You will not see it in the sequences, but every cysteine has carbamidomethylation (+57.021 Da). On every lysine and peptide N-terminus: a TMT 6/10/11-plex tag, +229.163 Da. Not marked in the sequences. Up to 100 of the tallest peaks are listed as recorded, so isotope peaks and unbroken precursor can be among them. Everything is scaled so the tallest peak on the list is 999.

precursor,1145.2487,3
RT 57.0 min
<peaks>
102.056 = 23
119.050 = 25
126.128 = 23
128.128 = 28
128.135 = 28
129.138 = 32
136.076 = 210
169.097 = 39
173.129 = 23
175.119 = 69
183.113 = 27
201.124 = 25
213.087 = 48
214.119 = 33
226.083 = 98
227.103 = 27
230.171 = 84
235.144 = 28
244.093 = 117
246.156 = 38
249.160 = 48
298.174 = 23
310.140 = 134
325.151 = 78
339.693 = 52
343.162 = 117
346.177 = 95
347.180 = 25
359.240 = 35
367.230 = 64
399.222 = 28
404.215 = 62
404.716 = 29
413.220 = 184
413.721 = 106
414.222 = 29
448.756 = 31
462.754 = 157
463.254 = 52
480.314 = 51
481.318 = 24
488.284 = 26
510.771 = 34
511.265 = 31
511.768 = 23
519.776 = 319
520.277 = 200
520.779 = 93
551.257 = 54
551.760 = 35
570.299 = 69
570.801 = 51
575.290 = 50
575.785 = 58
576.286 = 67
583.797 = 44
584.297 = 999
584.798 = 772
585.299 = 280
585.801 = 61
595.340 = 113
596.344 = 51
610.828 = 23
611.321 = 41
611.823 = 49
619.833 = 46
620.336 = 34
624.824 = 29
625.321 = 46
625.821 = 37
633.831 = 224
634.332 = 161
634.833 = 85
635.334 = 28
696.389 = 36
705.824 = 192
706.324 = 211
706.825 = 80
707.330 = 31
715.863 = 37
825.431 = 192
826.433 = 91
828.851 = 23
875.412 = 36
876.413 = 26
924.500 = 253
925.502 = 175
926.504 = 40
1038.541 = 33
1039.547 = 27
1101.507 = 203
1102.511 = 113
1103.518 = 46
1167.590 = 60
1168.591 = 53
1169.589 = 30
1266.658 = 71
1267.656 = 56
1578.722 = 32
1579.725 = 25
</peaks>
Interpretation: HLDTEVNEVYISLLPAPPDPEEEEEIAR
Confidence in the match: confident
Close rivals: -
Elemental formula: C149[13C]4H238N35[15N]O53 | Theoretical neutral mass: 3432.7140 Da | Error: +3.0 ppm | Explained intensity: 92% | Cleavages seen: 17 of 27 | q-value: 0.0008 | Species: Mus musculus | Observed mass: 3432.724 Da
Marked peaks:
E immonium: 102.056
reporter: 126.128
reporter: 128.128
reporter: 128.135
reporter: 129.138
Y immonium: 136.076
internal-PA: 169.097
internal-IS-CO: 173.129
y1: 175.119
internal-IS-H2O: 183.113
internal-IS: 201.124
internal-PD: 213.087
internal-VN: 214.119
internal-NE-H2O: 226.083
internal-PE: 227.103
whole tag: 230.171
internal-NE: 244.093
y2: 246.156
b3(2+): 298.174
internal-PPD: 310.140
internal-EVN-H2O: 325.151
b4-H2O(2+): 339.693
internal-EVN: 343.162
y3: 359.240
b1: 367.230
b5-H2O(2+): 404.215
b5-H2O(2+) M+1: 404.716
b5(2+): 413.220
b5(2+) M+1: 413.721
b5(2+) M+2: 414.222
b6(2+): 462.754
internal-VYIS: 463.254
b2: 480.314
b2 M+1: 481.318
y4: 488.284
b7-H2O(2+): 510.771
b7-NH3(2+): 511.265
b7-NH3(2+) M+1: 511.768
b7(2+): 519.776
b7(2+) M+1: 520.277
b7(2+) M+2: 520.779
y9(2+): 551.257
y9(2+) M+1: 551.760
b8-H2O(2+): 575.290
b8-NH3(2+): 575.785
b8-NH3(2+) M+1: 576.286
b8(2+): 584.297
b8(2+) M+1: 584.798
b8(2+) M+2: 585.299
b8(2+) M+3: 585.801
b3: 595.340
b3 M+1: 596.344
b9-H2O(2+): 624.824
b9-NH3(2+): 625.321
b9-NH3(2+) M+1: 625.821
b9(2+): 633.831
b9(2+) M+1: 634.332
b9(2+) M+2: 634.833
b9(2+) M+3: 635.334
b4: 696.389
y12(2+): 705.824
y12(2+) M+1: 706.324
y12(2+) M+2: 706.825
y12(2+) M+3: 707.330
b5: 825.431
b5 M+1: 826.433
y7: 875.412
y7 M+1: 876.413
b6: 924.500
b6 M+1: 925.502
b6 M+2: 926.504
b7: 1038.541
b7 M+1: 1039.547
y9: 1101.507
y9 M+1: 1102.511
y9 M+2: 1103.518
b8: 1167.590
b8 M+1: 1168.591
b8 M+2: 1169.589
b9: 1266.658
b9 M+1: 1267.656
y14: 1578.722
y14 M+1: 1579.725

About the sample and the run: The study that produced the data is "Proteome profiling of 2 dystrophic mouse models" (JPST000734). Species: Mus musculus. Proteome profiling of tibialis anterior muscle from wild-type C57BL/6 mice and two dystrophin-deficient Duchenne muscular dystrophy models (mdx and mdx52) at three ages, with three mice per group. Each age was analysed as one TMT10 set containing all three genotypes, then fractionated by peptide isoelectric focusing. Conditions of this sample: strain: C57BL/6 background; material: tibialis anterior muscle; health: mixed: healthy and Duchenne muscular dystrophy models; time: 80 weeks of age; multiplexed genotypes: wild type, mdx, mdx52 (3 mice each); fraction: IEF fraction 02. Proteolysis: trypsin. Data were collected with HCD fragmentation on Q Exactive.